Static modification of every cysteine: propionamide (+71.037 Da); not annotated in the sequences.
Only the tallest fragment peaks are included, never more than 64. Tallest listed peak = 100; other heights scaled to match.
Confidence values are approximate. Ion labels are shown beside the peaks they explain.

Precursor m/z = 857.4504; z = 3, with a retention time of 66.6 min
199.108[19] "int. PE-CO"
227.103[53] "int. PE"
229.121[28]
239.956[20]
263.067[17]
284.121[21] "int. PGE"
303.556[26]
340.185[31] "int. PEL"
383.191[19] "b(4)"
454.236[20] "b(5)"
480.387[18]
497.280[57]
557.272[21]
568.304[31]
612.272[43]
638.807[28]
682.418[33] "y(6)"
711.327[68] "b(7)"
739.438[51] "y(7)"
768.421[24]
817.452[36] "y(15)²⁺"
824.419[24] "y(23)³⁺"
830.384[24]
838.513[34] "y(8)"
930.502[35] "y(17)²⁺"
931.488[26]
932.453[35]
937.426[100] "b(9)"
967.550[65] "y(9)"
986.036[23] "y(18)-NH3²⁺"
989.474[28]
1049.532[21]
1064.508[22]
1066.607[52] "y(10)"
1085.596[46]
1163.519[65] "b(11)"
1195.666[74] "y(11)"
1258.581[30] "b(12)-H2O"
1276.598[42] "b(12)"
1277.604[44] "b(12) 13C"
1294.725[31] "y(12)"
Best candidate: VPGEAEQPEPELVEVEVGHTALLK - very likely, 95%
Modified residues: none; Mass error: +0.7 ppm; Share of listed intensity explained: 65%; Source protein: Cell surface glycoprotein MUC18 (MCAM, E1BHQ9); Termini: one end was not made by the enzyme; Order not fixed by the main ion series: P2-E4, E6-Q7, P8-E9, P10-E11, H19-K24

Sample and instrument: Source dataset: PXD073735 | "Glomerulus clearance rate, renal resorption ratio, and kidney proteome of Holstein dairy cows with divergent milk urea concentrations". In terms of species, the sample is from Bos taurus. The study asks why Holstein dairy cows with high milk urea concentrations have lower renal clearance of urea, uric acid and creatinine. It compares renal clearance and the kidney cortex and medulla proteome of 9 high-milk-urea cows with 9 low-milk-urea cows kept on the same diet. Conditions of this sample: strain: German Holstein; material: kidney cortex and medulla; medium: total mixed ration, 15% crude protein. The sample was digested using trypsin. Data acquired on Q Exactive HF.